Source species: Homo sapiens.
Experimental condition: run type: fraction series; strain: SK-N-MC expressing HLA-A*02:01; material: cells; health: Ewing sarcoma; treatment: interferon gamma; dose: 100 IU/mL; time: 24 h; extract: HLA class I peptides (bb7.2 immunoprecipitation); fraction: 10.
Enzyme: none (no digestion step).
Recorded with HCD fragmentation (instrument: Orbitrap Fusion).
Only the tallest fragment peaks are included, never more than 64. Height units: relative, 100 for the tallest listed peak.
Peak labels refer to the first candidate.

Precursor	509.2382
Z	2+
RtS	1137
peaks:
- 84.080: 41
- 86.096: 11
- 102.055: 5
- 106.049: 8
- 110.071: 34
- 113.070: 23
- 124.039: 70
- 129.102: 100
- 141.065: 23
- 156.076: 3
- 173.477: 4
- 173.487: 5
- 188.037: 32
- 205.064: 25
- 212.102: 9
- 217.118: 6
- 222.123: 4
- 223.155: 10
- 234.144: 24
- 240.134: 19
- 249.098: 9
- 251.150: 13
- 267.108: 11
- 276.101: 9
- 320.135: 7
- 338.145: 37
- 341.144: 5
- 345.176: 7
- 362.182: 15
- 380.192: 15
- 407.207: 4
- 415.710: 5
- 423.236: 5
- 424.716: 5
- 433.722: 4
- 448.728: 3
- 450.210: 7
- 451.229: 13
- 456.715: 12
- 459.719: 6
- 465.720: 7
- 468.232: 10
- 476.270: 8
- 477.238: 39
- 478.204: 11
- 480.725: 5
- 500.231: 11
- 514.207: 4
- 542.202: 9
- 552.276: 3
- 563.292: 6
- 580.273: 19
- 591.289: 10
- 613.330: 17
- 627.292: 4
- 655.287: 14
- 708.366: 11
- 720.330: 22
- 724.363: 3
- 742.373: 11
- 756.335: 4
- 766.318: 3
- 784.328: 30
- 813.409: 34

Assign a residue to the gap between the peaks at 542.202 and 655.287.
The match is leucine or isoleucine (L/I): gap 113.085, residue mass 113.084.

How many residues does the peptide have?
A total of 9 residues.

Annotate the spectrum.
- 106.05: y1
- 234.14: y2
- 476.27: y4
- 613.33: y5
- 742.37: y6
- 813.41: y7
- 407.21: y7++
- 480.73: y8++
- 205.06: b2
- 276.10: b3
- 542.20: b5
- 655.29: b6
- 784.33: b7
- 456.72: b8++
- 217.12: y2-NH3
- 345.18: y3-H2O
- 724.36: y6-H2O
- 448.73: y8-CH4SO++
- 141.07: b2-CH4SO
- 212.10: b3-CH4SO
- 341.14: b4-CH4SO
- 478.20: b5-CH4SO
- 591.29: b6-CH4SO
- 720.33: b7-CH4SO
- 766.32: b7-H2O
- 514.21: a5
- 627.29: a6
- 756.34: a7
- 477.24: parent-CH4SO++
- 500.23: parent-H2O++
- 320.14: int. AEH-H2O
- 338.15: int. AEH
- 362.18: int. EHL-H2O
- 380.19: int. EHL
- 451.23: int. AEHL
- 84.08: Imm-K-NH3
- 86.10: Imm-L/I
- 102.06: Imm-E
- 110.07: Imm-H

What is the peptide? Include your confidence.
GM(ox)AEHLEKS - near certain, 99%

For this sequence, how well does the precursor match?
Calc. m/z 509.2371, error +2.1 ppm.

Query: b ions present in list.
b2, b3, b5, b6, b7 and b8.

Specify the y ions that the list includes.
y1, y2, y4, y5, y6, y7 and y8.